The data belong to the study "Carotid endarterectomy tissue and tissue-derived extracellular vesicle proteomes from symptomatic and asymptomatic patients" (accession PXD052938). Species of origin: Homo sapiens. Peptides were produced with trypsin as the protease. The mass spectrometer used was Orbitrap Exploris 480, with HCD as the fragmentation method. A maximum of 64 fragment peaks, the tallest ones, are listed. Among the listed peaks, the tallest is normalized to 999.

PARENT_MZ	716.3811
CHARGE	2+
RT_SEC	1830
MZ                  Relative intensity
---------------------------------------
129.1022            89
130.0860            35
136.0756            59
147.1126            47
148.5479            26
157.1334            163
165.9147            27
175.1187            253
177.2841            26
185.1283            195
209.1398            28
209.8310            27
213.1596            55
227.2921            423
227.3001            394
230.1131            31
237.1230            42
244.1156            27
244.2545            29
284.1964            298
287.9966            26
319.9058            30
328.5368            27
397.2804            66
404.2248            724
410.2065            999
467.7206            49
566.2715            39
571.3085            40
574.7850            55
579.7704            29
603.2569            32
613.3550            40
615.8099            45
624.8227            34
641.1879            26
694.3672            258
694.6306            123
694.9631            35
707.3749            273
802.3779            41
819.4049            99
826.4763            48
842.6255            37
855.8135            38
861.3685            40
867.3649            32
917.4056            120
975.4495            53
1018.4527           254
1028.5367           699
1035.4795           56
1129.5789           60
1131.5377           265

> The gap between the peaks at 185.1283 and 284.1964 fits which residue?
Between the peaks lies a gap of 99.0681, matching valine (V), for which the residue mass is 99.0684.

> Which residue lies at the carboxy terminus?
It is arginine (R).

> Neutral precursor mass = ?
Result 1430.748 Da; calc: (m/z − 1.00728) × 2.

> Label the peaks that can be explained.
157.1334 → a2
175.1187 → y1
185.1283 → b2
213.1596 → internal-LV
230.1131 → internal-TQ
284.1964 → b3
397.2804 → b4
404.2248 → y3
410.2065 → y7^2+
467.7206 → y8^2+
566.2715 → y10-17^2+
574.7850 → y10^2+
613.3550 → b6
615.8099 → y11-17^2+
707.3749 → precursor-18^2+
802.3779 → y7-17
819.4049 → y7
826.4763 → b8
917.4056 → y8-17
1018.4527 → y9-17
1028.5367 → b10
1035.4795 → y9
1129.5789 → b11
1131.5377 → y10-17

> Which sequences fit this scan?
* ALVITDGRSDTQR | very high

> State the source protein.
Collagen alpha-1(VI) chain (COL6A1, P12109), residues 724 to 736.

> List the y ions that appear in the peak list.
y1, y3, y7, y8, y9 and y10.

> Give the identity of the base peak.
The m/z 410.2065 peak is y7^2+, meaning the last 7 residues (GRSDTQR), charge 2+.